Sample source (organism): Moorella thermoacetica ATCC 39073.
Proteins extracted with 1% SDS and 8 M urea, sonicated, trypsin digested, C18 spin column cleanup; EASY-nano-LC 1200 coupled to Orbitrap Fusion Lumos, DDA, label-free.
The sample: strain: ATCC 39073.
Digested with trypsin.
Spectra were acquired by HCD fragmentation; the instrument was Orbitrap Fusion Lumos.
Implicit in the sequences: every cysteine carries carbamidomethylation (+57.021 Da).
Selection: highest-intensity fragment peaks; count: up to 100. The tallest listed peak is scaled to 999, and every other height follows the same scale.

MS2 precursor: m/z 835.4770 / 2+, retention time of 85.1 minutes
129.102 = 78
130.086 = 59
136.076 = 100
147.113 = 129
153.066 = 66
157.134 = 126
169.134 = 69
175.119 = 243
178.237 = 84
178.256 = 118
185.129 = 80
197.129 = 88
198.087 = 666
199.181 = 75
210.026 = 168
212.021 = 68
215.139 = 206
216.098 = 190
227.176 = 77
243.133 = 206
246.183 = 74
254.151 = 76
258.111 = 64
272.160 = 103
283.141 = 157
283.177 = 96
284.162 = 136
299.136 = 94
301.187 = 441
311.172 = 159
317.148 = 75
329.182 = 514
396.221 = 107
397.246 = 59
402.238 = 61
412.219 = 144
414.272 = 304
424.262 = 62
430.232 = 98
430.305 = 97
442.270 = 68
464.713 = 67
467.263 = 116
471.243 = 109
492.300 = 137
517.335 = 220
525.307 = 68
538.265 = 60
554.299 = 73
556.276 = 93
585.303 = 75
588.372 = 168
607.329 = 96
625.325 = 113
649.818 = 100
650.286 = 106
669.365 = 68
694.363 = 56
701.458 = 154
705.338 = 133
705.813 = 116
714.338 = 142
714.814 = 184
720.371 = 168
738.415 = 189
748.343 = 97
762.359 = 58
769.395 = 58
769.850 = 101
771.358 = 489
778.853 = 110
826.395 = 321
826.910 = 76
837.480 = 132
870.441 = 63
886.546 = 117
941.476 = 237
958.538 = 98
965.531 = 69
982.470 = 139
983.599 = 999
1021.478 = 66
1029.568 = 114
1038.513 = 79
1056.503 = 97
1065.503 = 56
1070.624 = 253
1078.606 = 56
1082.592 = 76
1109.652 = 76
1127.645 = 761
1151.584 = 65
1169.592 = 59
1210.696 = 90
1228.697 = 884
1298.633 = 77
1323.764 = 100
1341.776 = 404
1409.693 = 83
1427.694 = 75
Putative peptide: GSAILTGSPGQLASALVK
Confidence: 0.99
Alternatives: -
Chemical formula: C73H128N20O24; Error: -1.0 ppm; Matched intensity: 57%; Neutral mass: 1668.939 Da; Residues the ladder does not order: G1-A3, G10-Q11, A15-L16
Interpreted peaks:
147.113	y1
246.183	y2
430.305	y4
517.335	y5
588.372	y6
701.458	y7
886.546	y9
983.599	y10
492.300	y10^2
1070.624	y11
1127.645	y12
1228.697	y13
1341.776	y14
216.098	b3
329.182	b4
442.270	b5
1082.592	b12
129.102	y1-H2O
130.086	y1-NH3
1109.652	y12-H2O
1210.696	y13-H2O
1323.764	y14-H2O
198.087	b3-H2O
311.172	b4-H2O
424.262	b5-H2O
525.307	b6-H2O
669.365	b8-H2O
301.187	a4
414.272	a5
157.134	internal-AI-CO
185.129	internal-AI
197.129	internal-LT-H2O
199.181	internal-IL-CO
215.139	internal-LT
227.176	internal-IL
254.151	internal-SAI-H2O
272.160	internal-SAI
283.141	internal-PGQ
299.136	internal-GSPG
467.263	internal-PGQLA
554.299	internal-PGQLAS